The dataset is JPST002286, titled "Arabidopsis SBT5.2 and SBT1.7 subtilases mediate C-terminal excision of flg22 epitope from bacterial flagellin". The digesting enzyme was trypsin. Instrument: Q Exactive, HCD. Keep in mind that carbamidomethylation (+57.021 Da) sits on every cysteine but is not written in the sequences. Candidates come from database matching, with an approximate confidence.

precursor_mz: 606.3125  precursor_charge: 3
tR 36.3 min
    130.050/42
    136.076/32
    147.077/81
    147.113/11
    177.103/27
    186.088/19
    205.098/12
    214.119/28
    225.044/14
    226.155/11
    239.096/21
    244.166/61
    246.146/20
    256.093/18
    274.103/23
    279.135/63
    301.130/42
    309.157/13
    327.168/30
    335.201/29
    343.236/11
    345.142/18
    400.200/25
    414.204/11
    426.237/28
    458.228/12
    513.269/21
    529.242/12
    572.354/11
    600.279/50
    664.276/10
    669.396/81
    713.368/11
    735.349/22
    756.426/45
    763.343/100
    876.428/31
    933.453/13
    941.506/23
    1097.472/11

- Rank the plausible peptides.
  YHVEAYLGQSPTQVPK (almost certain)

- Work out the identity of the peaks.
  136.08,immonium Y
147.11,y1
186.09,int GQ
226.16,y2-H2O
244.17,y2
301.13,b2
309.16,int PTQ-H2O
327.17,int PTQ
335.20,y6++
343.24,y3
400.20,b3
426.24,int PTQV
458.23,b8-H2O++
529.24,b4
600.28,b5
669.40,y6
735.35,a6
756.43,y7
763.34,b6
876.43,b7
933.45,b8
941.51,y9

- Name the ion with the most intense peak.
  The peak at m/z 763.343 belongs to b6, i.e. the first 6 residues (YHVEAY), charge 1+.